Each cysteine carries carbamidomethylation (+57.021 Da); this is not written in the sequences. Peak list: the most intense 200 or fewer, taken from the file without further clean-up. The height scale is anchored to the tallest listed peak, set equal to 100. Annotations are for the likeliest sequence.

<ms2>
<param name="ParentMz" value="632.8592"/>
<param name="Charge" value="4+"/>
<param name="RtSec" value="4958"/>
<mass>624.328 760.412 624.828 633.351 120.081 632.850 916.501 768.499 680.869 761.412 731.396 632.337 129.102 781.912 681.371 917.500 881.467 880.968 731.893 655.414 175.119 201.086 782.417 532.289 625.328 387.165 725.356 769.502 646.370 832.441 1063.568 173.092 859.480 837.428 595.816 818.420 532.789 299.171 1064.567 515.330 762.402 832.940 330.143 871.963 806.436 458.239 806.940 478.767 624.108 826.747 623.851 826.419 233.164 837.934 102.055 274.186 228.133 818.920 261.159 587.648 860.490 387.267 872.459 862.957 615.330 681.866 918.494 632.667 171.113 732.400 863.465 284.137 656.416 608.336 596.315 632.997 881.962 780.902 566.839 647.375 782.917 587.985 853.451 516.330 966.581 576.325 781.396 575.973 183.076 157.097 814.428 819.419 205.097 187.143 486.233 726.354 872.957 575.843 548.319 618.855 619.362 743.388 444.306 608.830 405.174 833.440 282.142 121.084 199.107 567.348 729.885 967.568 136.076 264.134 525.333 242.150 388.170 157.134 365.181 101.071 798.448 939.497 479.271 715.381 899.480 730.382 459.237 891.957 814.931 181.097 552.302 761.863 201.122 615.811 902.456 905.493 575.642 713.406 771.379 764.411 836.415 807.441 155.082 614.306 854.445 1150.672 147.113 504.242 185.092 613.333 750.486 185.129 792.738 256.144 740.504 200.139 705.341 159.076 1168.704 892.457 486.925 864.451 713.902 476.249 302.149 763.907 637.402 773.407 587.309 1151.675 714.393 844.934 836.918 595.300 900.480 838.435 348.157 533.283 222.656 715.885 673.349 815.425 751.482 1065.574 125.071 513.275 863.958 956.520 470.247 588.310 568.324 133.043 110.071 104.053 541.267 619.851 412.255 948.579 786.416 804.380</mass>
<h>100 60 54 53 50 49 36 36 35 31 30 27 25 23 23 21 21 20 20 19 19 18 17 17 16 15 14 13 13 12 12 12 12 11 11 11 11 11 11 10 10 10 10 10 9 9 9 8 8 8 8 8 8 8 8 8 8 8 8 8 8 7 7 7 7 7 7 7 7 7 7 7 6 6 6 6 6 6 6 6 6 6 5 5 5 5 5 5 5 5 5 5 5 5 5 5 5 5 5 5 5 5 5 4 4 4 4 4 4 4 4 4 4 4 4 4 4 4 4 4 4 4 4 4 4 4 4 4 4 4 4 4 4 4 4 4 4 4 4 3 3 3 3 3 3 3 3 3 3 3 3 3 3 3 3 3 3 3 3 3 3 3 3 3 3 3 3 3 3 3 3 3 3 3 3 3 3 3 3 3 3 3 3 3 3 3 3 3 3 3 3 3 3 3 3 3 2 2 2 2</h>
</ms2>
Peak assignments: 175.12 y1+, 444.31 y3+, 222.66 y3++, 859.48 y7+, 956.52 y8+, 478.77 y8++, 552.30 y9++, 595.82 y10++, 624.33 y11++, 680.87 y12++, 731.40 y13++, 781.91 y14++, 832.44 y15++, 880.97 y16++, 587.65 y16+++, 655.41 b6+, 768.50 b7+, 1168.70 b11+, 714.39 y6-NH3+, 939.50 y8-NH3+, 587.31 y10-NH3++, 615.33 y11-H2O++, 615.81 y11-NH3++, 773.41 y14-NH3++, 871.96 y16-H2O++, 637.40 b6-H2O+, 750.49 b7-H2O+, 948.58 b9-H2O+, 1150.67 b11-H2O+, 575.84 b11-H2O++, 740.50 a7+, 155.08 internal TA-H2O, 171.11 internal IG, 173.09 internal TA, 181.10 internal PT-H2O, 199.11 internal PT, 200.14 internal LN-CO, 201.12 internal LS, 228.13 internal LN, 101.07 imm(Q), 120.08 imm(F), 121.08 imm(F) iso1, 479.27 y8++ iso1, 587.99 y16+++ iso1, 596.32 y10++ iso1, 624.83 y11++ iso1, 625.33 y11++ iso2, 656.42 b6+ iso1, 681.37 y12++ iso1, 681.87 y12++ iso2, 731.89 y13++ iso1, 732.40 y13++ iso2, 751.48 b7-H2O+ iso1, 769.50 b7+ iso1, 782.42 y14++ iso1, 782.92 y14++ iso2, 832.94 y15++ iso1, 833.44 y15++ iso2, 860.49 y7+ iso1, 872.46 y16-H2O++ iso1, 872.96 y16-H2O++ iso2, 881.47 y16++ iso1, 881.96 y16++ iso2, 1151.68 b11-H2O+ iso1
Top hit: KLNLSVLPTTTIGSFPQTADLRR - almost certain
PTMs: none | Elemental formula: C112H190N32O34 | Monoisotopic mass: 2527.4122 Da | Precursor error: -1.8 ppm | Share of listed intensity explained: 44% | Bonds covered: 13 of 22 | Observed mass: 2527.408 Da | Order taken from the database: K1-V6, Q17-D20, L21-R22
Looks chimeric with: EAFGVNMQIVR, charge 2, m/z 632.33; its peaks: 201.09 b2+, 274.19 y2+, 348.16 b3+, 405.17 b4+, 504.24 b5+, 515.33 y4+, 646.37 y5+, 760.41 y6+, 916.50 y8+, 1063.57 y9+

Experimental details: Conditions of this sample: material: tempeh; extract: SDS lysate, S-Trap tryptic peptides. The protein sample was treated with trypsin for digestion. Spectra from Orbitrap Exploris 480, fragmentation method HCD.